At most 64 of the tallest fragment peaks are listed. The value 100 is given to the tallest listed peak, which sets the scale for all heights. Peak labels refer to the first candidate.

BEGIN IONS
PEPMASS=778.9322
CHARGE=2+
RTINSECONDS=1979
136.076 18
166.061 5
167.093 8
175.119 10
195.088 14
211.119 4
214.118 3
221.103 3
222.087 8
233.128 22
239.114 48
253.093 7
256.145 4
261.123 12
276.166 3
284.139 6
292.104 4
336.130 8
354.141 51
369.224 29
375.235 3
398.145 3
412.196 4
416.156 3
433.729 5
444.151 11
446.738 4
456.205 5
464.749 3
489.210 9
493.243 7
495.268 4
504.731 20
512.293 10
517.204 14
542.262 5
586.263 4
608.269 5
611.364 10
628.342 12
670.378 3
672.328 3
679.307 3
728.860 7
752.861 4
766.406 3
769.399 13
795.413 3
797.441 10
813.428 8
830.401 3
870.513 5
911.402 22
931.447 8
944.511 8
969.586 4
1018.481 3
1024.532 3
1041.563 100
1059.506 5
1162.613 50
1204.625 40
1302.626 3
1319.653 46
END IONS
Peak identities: 175.119 [y1], 870.513 [y7], 969.586 [y8], 1024.532 [b9-H2O]
Interpretation: MVQTQVQQVQVLR (confidence 60%)
Observed mass: 1555.850 Da
Probably co-isolated: VNPWQTSDPEQVR, 2+, precursor 778.38. Ions: 214.118 [b2], 628.342 [y5], 830.401 [y7], 931.447 [y8], 1059.506 [y9]

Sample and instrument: The protease here was trypsin. Recorded on Orbitrap Fusion.